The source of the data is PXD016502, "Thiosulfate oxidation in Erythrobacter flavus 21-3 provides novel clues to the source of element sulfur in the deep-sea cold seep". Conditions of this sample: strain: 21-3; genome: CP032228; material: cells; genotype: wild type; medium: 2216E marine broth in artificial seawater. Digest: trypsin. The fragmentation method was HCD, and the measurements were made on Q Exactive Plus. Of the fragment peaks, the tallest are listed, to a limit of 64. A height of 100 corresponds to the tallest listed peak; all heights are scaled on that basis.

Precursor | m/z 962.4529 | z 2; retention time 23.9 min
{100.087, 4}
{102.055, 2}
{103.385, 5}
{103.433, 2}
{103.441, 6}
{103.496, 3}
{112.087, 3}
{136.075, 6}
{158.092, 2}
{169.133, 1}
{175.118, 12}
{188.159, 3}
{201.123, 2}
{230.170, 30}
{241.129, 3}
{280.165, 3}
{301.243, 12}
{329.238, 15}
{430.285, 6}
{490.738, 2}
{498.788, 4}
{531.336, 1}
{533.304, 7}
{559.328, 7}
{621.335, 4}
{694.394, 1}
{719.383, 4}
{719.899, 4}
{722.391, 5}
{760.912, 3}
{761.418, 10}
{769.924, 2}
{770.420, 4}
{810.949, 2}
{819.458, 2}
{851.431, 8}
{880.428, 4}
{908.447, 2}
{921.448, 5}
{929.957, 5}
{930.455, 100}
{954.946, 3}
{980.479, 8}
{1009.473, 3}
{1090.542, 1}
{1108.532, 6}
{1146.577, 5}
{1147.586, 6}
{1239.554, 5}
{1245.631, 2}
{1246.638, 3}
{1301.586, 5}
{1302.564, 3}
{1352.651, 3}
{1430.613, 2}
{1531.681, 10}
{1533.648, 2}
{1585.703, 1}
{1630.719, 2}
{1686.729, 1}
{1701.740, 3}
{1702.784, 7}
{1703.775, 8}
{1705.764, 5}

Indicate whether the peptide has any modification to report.
Yes, list a TMT 6/10/11-plex tag on the N-terminus and oxidation on M12.

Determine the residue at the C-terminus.
That is arginine (R).

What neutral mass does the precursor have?
The calculation (m/z − 1.00728) × 2 returns 1922.891 Da.

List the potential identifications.
[+229.1629]-VTEYEEQMLSYM[+15.9949]R
Assignment confidence: 95%
Lower-ranked matches: nothing close

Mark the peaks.
mz,ion
102.055,imm(E)
112.087,imm(R-NH3)
136.075,imm(Y)
158.092,y1-NH3
175.118,y1
230.170,cleaved tag
301.243,a1
329.238,b1
430.285,b2
531.336,a3
559.328,b3
621.335,y5-CH4SO
694.394,a4
722.391,b4
851.431,b5
880.428,y7-CH4SO
930.455,prec-CH4SO++
980.479,b6
1009.473,y8-CH4SO
1108.532,b7
1301.586,y10-CH4SO
1352.651,b9
1430.613,y11-CH4SO

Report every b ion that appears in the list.
b1, b2, b3, b4, b5, b6, b7 and b9.

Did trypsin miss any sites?
Missed cleavages: none.

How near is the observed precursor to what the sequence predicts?
The theoretical m/z is 962.4551, which gives an error of -2.3 ppm.

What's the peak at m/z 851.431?
That's b5 at m/z 851.431, in other words the first 5 residues (VTEYE), charge 1+.